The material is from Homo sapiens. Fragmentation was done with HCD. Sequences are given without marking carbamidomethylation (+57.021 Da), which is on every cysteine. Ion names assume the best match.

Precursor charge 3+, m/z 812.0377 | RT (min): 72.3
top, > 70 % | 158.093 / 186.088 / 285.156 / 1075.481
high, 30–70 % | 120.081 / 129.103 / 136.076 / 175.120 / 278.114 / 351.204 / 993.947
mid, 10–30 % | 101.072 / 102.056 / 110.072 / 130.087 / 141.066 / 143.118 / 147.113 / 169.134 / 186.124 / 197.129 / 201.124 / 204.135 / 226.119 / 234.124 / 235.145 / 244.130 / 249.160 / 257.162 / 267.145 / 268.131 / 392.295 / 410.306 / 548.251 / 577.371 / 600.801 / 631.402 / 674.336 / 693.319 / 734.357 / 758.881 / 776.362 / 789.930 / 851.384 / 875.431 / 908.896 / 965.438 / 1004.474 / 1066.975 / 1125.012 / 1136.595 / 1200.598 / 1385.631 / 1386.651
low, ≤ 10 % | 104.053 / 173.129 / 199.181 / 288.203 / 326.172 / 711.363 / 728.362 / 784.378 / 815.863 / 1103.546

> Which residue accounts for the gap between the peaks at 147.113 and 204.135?
The separation is 57.022, consistent with glycine (G) at residue mass 57.021.

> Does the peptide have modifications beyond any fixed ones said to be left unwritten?
None to report.

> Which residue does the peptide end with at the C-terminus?
That is lysine (K).

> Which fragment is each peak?
- 285.156: b3+
- 1075.481: y19++
- 186.088: b2+
- 158.093: a2+
- 136.076: immonium Y
- 993.947: y18++
- 120.081: immonium F
- 129.103: y1-H2O+
- 351.204: y3+
- 204.135: y2+
- 908.896: y16++
- 147.113: y1+
- 851.384: y15++
- 130.087: y1-NH3+
- 257.162: a3+
- 268.131: b3-NH3+
- 1125.012: y20++
- 1066.975: y19-NH3++
- 1385.631: y12+
- 693.319: y12++
- 267.145: b3-H2O+
- 965.438: y17++
- 102.056: immonium E
- 186.124: y2-H2O+
- 815.863: y14++
- 728.362: y6+
- 104.053: immonium M

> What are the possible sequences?
NAVYGIDAMNPSSRDDFTEFGK (0.99)

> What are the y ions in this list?
y1, y2, y3, y6, y12, y14, y15, y16, y17, y18, y19 and y20.

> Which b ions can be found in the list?
b2 and b3.